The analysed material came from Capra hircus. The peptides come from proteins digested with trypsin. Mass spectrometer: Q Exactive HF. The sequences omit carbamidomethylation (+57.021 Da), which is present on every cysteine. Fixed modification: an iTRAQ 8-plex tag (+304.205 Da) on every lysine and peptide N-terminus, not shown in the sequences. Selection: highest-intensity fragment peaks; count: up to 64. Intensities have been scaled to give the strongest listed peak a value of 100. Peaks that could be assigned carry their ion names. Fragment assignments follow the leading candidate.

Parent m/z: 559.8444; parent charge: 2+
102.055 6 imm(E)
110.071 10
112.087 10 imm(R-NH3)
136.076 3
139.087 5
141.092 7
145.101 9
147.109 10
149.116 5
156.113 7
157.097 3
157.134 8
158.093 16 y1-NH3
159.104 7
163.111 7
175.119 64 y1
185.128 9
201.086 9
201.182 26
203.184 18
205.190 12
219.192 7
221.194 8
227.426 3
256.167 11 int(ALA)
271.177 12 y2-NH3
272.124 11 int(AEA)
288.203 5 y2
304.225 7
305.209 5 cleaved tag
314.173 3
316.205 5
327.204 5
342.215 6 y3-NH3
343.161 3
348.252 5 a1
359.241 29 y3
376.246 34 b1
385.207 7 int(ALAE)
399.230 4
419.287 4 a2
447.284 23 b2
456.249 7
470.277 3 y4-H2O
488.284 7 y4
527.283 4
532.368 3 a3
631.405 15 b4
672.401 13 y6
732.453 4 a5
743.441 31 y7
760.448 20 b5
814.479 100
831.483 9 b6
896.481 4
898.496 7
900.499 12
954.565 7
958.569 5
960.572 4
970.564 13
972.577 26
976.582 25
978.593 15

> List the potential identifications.
AALAEALR, 99%

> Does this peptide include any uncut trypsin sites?
Missed cleavages: none.